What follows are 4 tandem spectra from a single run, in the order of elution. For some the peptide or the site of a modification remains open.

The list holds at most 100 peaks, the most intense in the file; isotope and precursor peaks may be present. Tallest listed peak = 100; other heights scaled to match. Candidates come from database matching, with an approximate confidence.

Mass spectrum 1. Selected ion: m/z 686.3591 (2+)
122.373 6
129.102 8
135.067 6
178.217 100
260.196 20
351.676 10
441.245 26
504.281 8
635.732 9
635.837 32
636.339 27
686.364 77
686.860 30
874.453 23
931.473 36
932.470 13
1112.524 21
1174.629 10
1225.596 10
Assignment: TPK(gg)GPSSVEDIK
Probability correct: 0.90
Modified residues: a diglycine remnant of ubiquitin on K3
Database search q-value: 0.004
Stretches of unproven order: P2-K3, P5-D10
Interpreted peaks: y1-H2O 129.102, y2 260.196, b3 441.245, y11++ 635.837, y11++ iso1 636.339, y8 874.453, y9 931.473, y9 iso1 932.470, b10 1112.524, b11 1225.596

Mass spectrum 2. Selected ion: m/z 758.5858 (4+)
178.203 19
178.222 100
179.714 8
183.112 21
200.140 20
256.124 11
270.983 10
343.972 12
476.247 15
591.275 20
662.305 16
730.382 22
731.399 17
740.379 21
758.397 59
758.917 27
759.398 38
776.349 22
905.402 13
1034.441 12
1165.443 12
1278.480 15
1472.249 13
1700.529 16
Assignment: QVDGDNSHVEM(ox)K(gg)LAVDEEENADNNTK
Probability correct: 0.60
Interpreted peaks: a2 200.140, y4 476.247, y5 591.275, y6 662.305, y7 776.349, y8 905.402, y9 1034.441

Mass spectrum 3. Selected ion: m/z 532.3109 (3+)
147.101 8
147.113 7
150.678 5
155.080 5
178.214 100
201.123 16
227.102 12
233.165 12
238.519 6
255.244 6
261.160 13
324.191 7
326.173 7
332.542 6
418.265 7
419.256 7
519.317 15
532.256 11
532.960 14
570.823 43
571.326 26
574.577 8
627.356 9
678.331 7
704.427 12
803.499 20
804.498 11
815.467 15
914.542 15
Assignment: EVLLPEVGAK(gg)GQLK
Probability correct: 0.60
Could also be: EVLLPEVGAKGQLK(gg) [0.30]
Localization is not certain.
Interpreted peaks for the first candidate: y1 147.113, a2 201.123, b3-H2O 324.191, int. PEV 326.173, y10++ 570.823, y10++ iso1 571.326, y7 815.467, y8 914.542

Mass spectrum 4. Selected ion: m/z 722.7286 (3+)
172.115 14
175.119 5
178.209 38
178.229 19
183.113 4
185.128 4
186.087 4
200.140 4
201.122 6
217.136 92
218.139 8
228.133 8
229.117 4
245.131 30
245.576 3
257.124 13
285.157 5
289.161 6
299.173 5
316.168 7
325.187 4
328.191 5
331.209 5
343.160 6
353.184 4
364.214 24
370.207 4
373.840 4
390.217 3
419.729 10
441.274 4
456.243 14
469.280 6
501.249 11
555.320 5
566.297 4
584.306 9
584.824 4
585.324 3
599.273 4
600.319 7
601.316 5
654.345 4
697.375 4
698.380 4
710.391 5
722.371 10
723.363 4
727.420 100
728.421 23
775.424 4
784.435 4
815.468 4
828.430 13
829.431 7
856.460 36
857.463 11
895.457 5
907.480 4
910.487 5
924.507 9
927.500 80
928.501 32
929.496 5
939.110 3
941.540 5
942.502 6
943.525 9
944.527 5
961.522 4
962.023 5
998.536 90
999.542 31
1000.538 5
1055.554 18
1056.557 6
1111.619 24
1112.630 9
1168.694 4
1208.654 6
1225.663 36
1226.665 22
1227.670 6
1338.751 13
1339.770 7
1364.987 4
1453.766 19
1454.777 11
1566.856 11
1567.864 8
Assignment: MIAGQVLDINLAAEPK(gg)VNR
Probability correct: 0.99
Modified residues: a diglycine remnant of ubiquitin on K16
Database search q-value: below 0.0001
Stretches of unproven order: M1-I2, G4-Q5, P15-V17
Interpreted peaks: y1 175.119, int. IA 185.128, int. GQ 186.087, int. QV-CO 200.140, int. LD-CO 201.122, a2 217.136, a2 iso1 218.139, int. QV 228.133, int. LD 229.117, b2 245.131, int. AGQ 257.124, int. GQV 285.157, y2 289.161, int. NLA 299.173, b3 316.168, int. DIN 343.160, y5++ 364.214, int. IAGQ 370.207, y6-H2O++ 419.729, int. QVLD 456.243, b5 501.249, b6 600.319, y5-NH3 710.391, y5 727.420, y5 iso1 728.421, y13-NH3++ 775.424, b8 828.430, b8 iso1 829.431, y6 856.460, y6 iso1 857.463, y7 927.500, y7 iso1 928.501, y17++ 961.522, y17++ iso1 962.023, y8 998.536, y8 iso1 999.542, y8 iso2 1000.538, b10 1055.554, b10 iso1 1056.557, y9 1111.619, y9 iso1 1112.630, y10 1225.663, y10 iso1 1226.665, y10 iso2 1227.670, y11 1338.751, y12 1453.766, y12 iso1 1454.777, y13 1566.856, y13 iso1 1567.864

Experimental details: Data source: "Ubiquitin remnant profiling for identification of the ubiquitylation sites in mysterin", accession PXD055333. Sample organism: Homo sapiens. Experimental condition: strain: HEK293T; material: cells; genotype: mysterin RING finger and RZ finger mutant (H4014N/H4509A) overexpression; extract: K-ε-GG ubiquitin remnant peptide enrichment. The sample was digested using trypsin. Acquisition: HCD on Orbitrap Fusion Lumos.